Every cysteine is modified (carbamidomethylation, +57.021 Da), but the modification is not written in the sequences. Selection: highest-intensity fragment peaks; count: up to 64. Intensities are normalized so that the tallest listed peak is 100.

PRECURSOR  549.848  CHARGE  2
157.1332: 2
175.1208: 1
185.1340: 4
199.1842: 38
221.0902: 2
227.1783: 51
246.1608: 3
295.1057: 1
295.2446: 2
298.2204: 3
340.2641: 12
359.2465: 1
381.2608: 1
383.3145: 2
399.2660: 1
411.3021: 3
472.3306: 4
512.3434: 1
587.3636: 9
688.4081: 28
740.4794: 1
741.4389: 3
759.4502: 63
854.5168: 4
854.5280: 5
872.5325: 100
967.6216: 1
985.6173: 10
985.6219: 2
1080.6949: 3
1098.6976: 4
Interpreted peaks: 175.1208 = y1; 246.1608 = y2; 359.2465 = y3; 472.3306 = y4; 587.3636 = y5; 688.4081 = y6; 759.4502 = y7; 872.5325 = y8; 985.6173 = y9; 227.1783 = b2; 340.2641 = b3; 411.3021 = b4; 741.4389 = y7-H2O; 854.5168 = y8-H2O; 199.1842 = a2; 1098.6976 = parent; 399.2660 = int(LIAT)
Proposed peptide: ILIATDLLAR - 0.99
Modifications: none | Explained intensity: 92% | Order not shown by the fragments: none

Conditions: Experimental condition: organism: Schwanniomyces etchellsii; strain: CECT 11406; material: yeast cells. The sample was digested using trypsin. What were the spectra measured on? TripleTOF 6600+.